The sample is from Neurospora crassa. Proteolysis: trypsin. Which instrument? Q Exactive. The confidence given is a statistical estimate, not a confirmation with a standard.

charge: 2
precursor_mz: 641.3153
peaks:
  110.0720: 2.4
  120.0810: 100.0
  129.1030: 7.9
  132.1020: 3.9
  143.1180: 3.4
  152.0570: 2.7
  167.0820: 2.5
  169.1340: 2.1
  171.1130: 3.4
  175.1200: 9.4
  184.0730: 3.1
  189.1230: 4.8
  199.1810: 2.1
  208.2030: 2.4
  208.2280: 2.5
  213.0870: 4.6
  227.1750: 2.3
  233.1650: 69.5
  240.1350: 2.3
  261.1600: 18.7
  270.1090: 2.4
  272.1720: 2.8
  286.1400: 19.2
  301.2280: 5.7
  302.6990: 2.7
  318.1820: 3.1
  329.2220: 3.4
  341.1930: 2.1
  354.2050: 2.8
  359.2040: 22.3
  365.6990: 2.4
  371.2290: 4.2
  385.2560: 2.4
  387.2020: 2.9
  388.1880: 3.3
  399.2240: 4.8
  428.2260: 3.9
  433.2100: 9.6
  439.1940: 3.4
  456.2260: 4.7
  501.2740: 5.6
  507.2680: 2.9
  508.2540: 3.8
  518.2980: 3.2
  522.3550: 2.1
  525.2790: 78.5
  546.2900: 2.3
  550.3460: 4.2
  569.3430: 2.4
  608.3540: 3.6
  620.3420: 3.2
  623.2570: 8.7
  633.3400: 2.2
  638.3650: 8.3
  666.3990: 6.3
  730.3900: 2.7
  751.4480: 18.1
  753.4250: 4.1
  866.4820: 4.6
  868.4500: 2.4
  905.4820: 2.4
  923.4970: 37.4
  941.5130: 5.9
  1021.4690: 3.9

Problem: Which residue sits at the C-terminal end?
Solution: The residue is arginine (R).

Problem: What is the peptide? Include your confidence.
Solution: {"FLGDLLPS[+79.9663]PSR": "99%"}

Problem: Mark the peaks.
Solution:
| m/z | ion |
|---|---|
| 120.08 | imm F |
| 525.28 | y5-H3PO4 |
| 233.17 | a2 |
| 923.50 | y9-H3PO4 |
| 359.20 | y3 |
| 286.14 | internal-LGD |
| 261.16 | b2 |
| 751.45 | y7-H3PO4 |
| 433.21 | b4 |
| 175.12 | y1 |
| 623.26 | y5 |
| 638.37 | y6-H3PO4 |
| 399.22 | internal-LGDL |
| 866.48 | y8-H3PO4 |
| 1021.47 | y9 |
| 428.23 | y4-H3PO4 |
| 143.12 | internal-LG-CO |
| 171.11 | internal-LG |
| 518.30 | a5 |
| 318.18 | b3 |
| 227.18 | internal-LL |
| 546.29 | b5 |
| 199.18 | internal-LL-CO |
| 341.19 | y3-H2O |

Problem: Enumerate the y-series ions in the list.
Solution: y1, y3, y5 and y9.

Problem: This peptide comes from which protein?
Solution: MADS-box MEF2 type transcription factor MIG1 (NCU02558, Q7SHQ7), residues 546 to 556.